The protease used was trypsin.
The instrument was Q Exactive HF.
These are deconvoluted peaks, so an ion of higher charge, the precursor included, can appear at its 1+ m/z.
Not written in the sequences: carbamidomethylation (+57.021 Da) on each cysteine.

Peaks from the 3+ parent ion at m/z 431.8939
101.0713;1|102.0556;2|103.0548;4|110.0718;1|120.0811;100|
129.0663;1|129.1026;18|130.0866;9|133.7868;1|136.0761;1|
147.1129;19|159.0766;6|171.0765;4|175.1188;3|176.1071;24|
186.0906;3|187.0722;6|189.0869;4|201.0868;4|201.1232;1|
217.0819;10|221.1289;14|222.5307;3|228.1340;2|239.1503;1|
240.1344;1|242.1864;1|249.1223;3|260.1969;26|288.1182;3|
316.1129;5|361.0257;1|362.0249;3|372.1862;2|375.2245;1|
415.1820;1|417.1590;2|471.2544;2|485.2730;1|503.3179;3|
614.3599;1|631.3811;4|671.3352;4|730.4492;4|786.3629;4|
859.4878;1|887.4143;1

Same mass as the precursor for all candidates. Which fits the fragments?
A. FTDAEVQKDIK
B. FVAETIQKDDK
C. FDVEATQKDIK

Answer: A

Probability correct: 0.99
Explained peaks: 101.0713 Imm-Q | 102.0556 Imm-E | 120.0811 Imm-F | 129.1026 y1-H2O | 130.0866 y1-NH3 | 147.1129 y1 | 159.0766 int DA-CO | 187.0722 int DA | 189.0869 int TD-CO | 201.0868 int AE | 217.0819 int TD | 221.1289 a2 | 228.1340 int VQ | 242.1864 y2-H2O | 249.1223 b2 | 260.1969 y2 | 288.1182 int TDA | 316.1129 int DAE | 372.1862 int QKD | 375.2245 y3 | 415.1820 int DAEV | 417.1590 int TDAE | 471.2544 int VQKD | 485.2730 int EVQK | 503.3179 y4 | 631.3811 y5 | 730.4492 y6 | 859.4878 y7